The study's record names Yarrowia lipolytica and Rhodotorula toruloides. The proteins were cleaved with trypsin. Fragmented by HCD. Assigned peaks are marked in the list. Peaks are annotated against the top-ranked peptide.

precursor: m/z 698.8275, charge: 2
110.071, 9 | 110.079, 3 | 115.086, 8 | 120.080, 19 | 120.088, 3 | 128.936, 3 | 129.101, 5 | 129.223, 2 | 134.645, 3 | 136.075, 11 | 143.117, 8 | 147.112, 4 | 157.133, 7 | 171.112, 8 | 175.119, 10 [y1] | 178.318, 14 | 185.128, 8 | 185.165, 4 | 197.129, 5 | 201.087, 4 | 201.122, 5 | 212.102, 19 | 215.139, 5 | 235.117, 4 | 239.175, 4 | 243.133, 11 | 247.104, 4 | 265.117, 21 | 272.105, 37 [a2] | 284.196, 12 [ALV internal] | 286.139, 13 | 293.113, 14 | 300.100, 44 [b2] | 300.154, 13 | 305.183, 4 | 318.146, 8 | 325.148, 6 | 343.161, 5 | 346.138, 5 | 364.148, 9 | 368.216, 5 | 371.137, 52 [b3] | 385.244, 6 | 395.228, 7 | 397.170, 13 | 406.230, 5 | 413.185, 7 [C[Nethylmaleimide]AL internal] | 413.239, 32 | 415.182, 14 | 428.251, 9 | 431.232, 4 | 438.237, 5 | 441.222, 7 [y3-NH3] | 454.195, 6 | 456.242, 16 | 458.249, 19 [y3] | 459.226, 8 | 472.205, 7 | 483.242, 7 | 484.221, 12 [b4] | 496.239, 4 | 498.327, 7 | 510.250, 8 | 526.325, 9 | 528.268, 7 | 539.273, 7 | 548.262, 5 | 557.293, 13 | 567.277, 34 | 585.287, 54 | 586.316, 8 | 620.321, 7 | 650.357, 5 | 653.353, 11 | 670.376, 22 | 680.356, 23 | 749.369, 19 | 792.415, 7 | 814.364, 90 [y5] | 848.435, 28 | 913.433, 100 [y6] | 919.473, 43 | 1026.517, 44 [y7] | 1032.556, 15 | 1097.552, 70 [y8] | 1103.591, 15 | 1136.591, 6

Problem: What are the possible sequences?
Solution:
#1 AC[Nethylmaleimide]ALVC[Nethylmaleimide]QPWR (prob. 99%)